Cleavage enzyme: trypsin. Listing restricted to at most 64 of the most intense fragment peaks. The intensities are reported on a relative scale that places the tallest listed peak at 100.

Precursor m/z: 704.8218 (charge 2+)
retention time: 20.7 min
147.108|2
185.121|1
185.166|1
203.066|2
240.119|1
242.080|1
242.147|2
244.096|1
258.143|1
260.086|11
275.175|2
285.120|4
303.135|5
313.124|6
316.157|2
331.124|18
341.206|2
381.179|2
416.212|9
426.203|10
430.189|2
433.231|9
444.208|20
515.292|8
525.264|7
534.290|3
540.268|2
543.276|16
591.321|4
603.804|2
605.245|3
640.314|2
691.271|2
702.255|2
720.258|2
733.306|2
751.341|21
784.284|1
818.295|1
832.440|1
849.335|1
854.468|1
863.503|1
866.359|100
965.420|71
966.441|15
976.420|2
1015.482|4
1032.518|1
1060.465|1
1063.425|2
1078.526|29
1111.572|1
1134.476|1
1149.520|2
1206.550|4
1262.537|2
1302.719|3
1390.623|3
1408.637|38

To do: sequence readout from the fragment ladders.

Precursor m/z 704.8218, charge 2+, neutral mass 1407.629 Da.

Reading from the C-terminal end, the y series starts at water plus a proton (19.018):
y2 275.175: +256.157 = possibly K + Q (order not shown)
y? 534.290: +259.115 = possibly C(+57.02) + V, or M + Q (order not shown)
y? 591.321: +57.031 = G
y? 751.341: +160.020 = C(+57.02)
y? 866.359: +115.018 = D
y? 965.420: +99.061 = V
Beyond the last y ion, up to the whole peptide (MH+): 443.22 = a gap that this step does not resolve

In the b series, reading runs from the N-terminus and begins at a proton (1.007):
b2 203.066: +202.059 = possibly A + M, or D + S (order not shown)
b3 260.086: +57.020 = G
b4 331.124: +71.038 = A
b5 444.208: +113.084 = L/I
b6 543.276: +99.068 = V
b? 976.420: +433.144 = a gap that this step does not resolve
b? 1134.476: +158.056 = possibly A + S, or G + T (order not shown)
b? 1262.537: +128.061 = Q
MH+ minus water minus the last b ion: 128.09 = K

Given the precursor mass, the b ion at 976.420 and the y ion at 534.290 break bonds that are 101.07 apart: T

Result: (202.059 Da)GALVDC[+57.0215]GT(158.056 Da)QK, incomplete where a mass is shown. Leu and Ile weigh the same, so both are written L.

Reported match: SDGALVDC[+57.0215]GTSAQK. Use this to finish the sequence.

- SD: calculated 202.059, observed 202.059
- SA: calculated 158.069, observed 158.056
Whole peptide: calculated 1407.630 Da, measured 1407.629.

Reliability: almost certain
Interpreted peaks: 203.07 is b2, 242.08 is b3-H2O, 258.14 is y2-NH3, 260.09 is b3, 275.18 is y2, 331.12 is b4, 416.21 is y4-NH3, 426.20 is b5-H2O, 444.21 is b5, 525.26 is b6-H2O, 534.29 is y5, 543.28 is b6, 591.32 is y6, 603.80 is y12++, 751.34 is y7, 849.34 is y8-NH3, 866.36 is y8, 965.42 is y9, 976.42 is b10, 1063.43 is b11, 1078.53 is y10, 1134.48 is b12, 1262.54 is b13, 1408.64 is precursor